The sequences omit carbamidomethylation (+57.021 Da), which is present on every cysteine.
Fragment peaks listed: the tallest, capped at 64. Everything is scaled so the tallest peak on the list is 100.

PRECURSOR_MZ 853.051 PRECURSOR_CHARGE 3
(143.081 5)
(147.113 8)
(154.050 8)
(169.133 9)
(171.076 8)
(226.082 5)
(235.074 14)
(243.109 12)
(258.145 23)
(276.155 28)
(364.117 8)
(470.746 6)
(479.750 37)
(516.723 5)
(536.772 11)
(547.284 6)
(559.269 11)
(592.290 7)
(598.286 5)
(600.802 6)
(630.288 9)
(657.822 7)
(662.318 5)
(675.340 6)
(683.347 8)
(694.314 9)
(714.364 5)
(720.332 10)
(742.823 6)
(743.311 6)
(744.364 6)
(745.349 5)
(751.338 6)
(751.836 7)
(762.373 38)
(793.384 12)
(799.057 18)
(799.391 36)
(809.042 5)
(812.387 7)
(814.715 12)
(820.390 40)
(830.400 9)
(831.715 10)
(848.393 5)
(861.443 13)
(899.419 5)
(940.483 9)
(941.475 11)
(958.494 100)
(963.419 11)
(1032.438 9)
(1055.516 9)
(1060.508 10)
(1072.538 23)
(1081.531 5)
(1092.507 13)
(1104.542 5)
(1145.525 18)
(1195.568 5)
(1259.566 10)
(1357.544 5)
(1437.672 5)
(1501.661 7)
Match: SM(+15.99)ESLRQDS(+79.97)LNQNPVSQRDEK
Conf.: 99%
Mods: oxidation on M2 and phosphorylation on S9 | Calculated mass: 2556.1276 Da | Backbone bonds with an ion: 16 of 20 | From protein: Glutamate receptor ionotropic, NMDA 2A (Grin2a, P35436) | Protein positions: 1017-1037 | Organism: Mus musculus | Stretches of unproven order: S1-M2, S4-R6, R18-D19
Labelled peaks:
(143.081 5) = unassigned
(147.113 8) = y1
(154.050 8) = unassigned
(169.133 9) = unassigned
(171.076 8) = b2-CH4SO
(226.082 5) = unassigned
(235.074 14) = b2
(243.109 12) = int. NQ
(258.145 23) = y2-H2O
(276.155 28) = y2
(364.117 8) = b3
(470.746 6) = y8-H2O(2+)
(479.750 37) = y8(2+)
(516.723 5) = b9-H3PO4(2+)
(536.772 11) = y9(2+)
(547.284 6) = y4
(559.269 11) = unassigned
(592.290 7) = y10-NH3(2+)
(598.286 5) = unassigned
(600.802 6) = y10(2+)
(630.288 9) = b11-H3PO4(2+)
(657.822 7) = y11(2+)
(662.318 5) = unassigned
(675.340 6) = y5
(683.347 8) = int. PVSQRD
(694.314 9) = b12-H3PO4(2+)
(714.364 5) = y12(2+)
(720.332 10) = b6
(742.823 6) = unassigned
(743.311 6) = b12(2+)
(744.364 6) = y6-H2O
(745.349 5) = y6-NH3
(751.338 6) = b13-H3PO4(2+)
(751.836 7) = b13-H3PO4(2+) iso1
(762.373 38) = y6
(793.384 12) = unassigned
(799.057 18) = unassigned
(799.391 36) = unassigned
(809.042 5) = unassigned
(812.387 7) = unassigned
(814.715 12) = unassigned
(820.390 40) = p-H3PO4(3+)
(830.400 9) = unassigned
(831.715 10) = p-CH4SO(3+)
(848.393 5) = b7
(861.443 13) = y7
(899.419 5) = b8-CH4SO
(940.483 9) = y8-H2O
(941.475 11) = y8-NH3
(958.494 100) = y8
(963.419 11) = b8
(1032.438 9) = b9-H3PO4
(1055.516 9) = y9-NH3
(1060.508 10) = unassigned
(1072.538 23) = y9
(1081.531 5) = unassigned
(1092.507 13) = b19-H3PO4(2+)
(1104.542 5) = unassigned
(1145.525 18) = b10-H3PO4
(1195.568 5) = unassigned
(1259.566 10) = b11-H3PO4
(1357.544 5) = b11
(1437.672 5) = unassigned
(1501.661 7) = b13-H3PO4

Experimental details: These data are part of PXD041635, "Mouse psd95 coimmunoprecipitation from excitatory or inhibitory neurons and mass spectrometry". Organism: Mus musculus. The study identifies PSD95-associated proteins in excitatory versus inhibitory neurons of mouse brain. A Cre-dependent PSD95-GFP knock-in was expressed in CaMKII-positive excitatory or vGAT-positive inhibitory neurons, and PSD95 complexes were pulled down with a GFP nanobody for proteomic analysis. Recorded for this sample: genotype: PSD95-GFP knock-in, Cre in vGAT inhibitory neurons; neuron type: inhibitory; extract: GFP nanobody pull-down of PSD95 complexes. Cleaved with trypsin. Spectra from LTQ, fragmentation method HCD.